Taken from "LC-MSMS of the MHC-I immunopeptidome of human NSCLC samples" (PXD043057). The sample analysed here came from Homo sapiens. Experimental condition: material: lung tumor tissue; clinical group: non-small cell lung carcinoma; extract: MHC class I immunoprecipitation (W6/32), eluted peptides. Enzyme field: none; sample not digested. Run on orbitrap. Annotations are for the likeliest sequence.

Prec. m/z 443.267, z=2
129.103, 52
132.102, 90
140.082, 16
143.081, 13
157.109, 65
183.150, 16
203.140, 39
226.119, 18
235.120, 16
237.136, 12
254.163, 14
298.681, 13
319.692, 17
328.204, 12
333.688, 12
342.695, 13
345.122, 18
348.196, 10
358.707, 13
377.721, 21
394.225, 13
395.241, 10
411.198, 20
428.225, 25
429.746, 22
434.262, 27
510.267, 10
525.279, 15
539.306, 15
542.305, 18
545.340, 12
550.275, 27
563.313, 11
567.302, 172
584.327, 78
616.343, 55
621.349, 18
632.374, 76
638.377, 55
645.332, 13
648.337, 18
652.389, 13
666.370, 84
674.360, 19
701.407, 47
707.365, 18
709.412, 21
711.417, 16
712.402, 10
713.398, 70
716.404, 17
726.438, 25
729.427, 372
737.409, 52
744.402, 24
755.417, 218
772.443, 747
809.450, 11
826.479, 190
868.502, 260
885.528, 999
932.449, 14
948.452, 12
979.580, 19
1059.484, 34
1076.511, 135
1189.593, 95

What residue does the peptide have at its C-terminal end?
L/I (leucine or isoleucine).

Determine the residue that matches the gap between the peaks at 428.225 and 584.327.
The separation is 156.102, consistent with arginine (R) at residue mass 156.101.

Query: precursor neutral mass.
Evaluating 2 × (m/z − 1.00728) gives 884.519 Da.

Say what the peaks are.
y1 +L 132.10
y2 +A 203.14
y5 +SRV 545.34
y6 +S 632.37
y7 +P 729.43
b2 +RP 254.16
b4 +SS 428.23
b5 +R 584.33
b7^2 +VA 377.72
y7-H2O 711.42
y7-NH3 712.40
b2-NH3 237.14
b4-NH3 411.20
b5-NH3 567.30
b6-NH3 666.37
b6-NH3^2 333.69
b7-NH3 737.41
parent-H2O^2 434.26
parent 885.53

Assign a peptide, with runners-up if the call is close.
RPSSRVAL
Assignment confidence: 0.98